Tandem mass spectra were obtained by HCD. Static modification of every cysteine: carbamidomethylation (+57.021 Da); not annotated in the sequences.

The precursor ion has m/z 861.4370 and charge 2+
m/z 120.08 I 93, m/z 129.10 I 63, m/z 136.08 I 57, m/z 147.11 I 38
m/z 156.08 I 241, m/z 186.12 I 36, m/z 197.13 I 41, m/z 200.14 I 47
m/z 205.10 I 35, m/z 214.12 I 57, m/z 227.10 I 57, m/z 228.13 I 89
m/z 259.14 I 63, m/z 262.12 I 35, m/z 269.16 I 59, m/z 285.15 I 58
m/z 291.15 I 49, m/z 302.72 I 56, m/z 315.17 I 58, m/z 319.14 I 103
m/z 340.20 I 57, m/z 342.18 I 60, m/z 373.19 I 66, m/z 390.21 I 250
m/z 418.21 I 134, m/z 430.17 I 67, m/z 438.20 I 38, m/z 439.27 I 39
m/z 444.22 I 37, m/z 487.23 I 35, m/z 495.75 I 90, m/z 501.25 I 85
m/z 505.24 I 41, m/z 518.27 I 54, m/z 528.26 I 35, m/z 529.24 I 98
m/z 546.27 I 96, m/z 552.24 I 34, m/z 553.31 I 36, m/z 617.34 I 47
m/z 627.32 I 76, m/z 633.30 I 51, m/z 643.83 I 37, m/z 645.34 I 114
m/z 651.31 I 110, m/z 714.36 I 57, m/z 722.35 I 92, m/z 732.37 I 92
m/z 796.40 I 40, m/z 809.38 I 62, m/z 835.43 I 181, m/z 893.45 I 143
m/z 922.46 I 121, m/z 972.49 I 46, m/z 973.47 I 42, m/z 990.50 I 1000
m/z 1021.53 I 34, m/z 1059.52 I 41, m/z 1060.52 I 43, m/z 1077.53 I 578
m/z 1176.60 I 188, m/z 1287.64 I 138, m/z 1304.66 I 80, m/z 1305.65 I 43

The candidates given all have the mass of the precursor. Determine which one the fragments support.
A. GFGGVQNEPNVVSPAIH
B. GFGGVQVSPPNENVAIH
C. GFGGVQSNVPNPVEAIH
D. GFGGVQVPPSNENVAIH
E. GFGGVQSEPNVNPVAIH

B, GFGGVQVSPPNENVAIH.

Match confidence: 0.99
Matched peaks: 990.50 (y9), 1077.53 (y10), 390.21 (a5), 156.08 (y1), 1176.60 (y11), 893.45 (y8), 1287.64 (y12-17), 418.21 (b5), 645.34 (b7), 651.31 (internal PPNENV), 319.14 (b4), 529.24 (b6-17), 546.27 (b6), 120.08 (F immonium), 732.37 (b8), 495.75 (y9^2), 228.13 (internal VQ), 1304.66 (y12), 627.32 (b7-18), 342.18 (internal GGVQ), 269.16 (y2), 315.17 (internal QVS), 285.15 (internal GVQ), 340.20 (y3), 214.12 (internal NV), 714.36 (b8-18), 518.27 (a6), 291.15 (a4), 617.34 (a7), 200.14 (internal VQ-28), 972.49 (y9-18), 1060.52 (y10-17), 973.47 (y9-17), 1059.52 (y10-18), 796.40 (y7), 439.27 (y4), 438.20 (internal PPNE), 643.83 (y12-18^2), 186.12 (internal NV-28), 553.31 (y5), 262.12 (b3), 205.10 (b2), 528.26 (b6-18), 552.24 (internal PPNEN)